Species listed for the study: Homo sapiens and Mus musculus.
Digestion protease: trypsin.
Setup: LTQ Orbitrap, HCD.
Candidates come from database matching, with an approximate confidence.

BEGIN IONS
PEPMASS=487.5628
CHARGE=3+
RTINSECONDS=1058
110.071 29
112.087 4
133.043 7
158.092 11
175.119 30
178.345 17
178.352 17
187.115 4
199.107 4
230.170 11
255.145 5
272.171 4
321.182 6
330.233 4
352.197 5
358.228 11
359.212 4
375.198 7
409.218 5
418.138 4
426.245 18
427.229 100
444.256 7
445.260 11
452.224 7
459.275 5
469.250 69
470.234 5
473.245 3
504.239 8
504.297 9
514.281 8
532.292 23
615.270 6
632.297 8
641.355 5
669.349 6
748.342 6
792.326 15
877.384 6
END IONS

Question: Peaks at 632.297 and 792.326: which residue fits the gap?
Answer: Between the peaks lies a gap of 160.029, matching cysteine (C) with carbamidomethylation, for which the residue mass is 160.031.

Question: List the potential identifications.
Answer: [TMT6plex]-QSSHC[Carbamidomethyl]QEAER
Probability: 99%

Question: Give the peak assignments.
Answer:
ion	m/z
immonium H	110.071
immonium R-NH3	112.087
immonium C(cam)	133.043
y1-NH3	158.092
y1	175.119
intact tag	230.170
a1	330.233
b1	358.228
y3	375.198
C[Carbamidomethyl]QE internal	418.138
b2	445.260
y4	504.239
a3	504.297
b3-H2O	514.281
b3	532.292
y5-NH3	615.270
y5	632.297
a4	641.355
b4	669.349
y6	792.326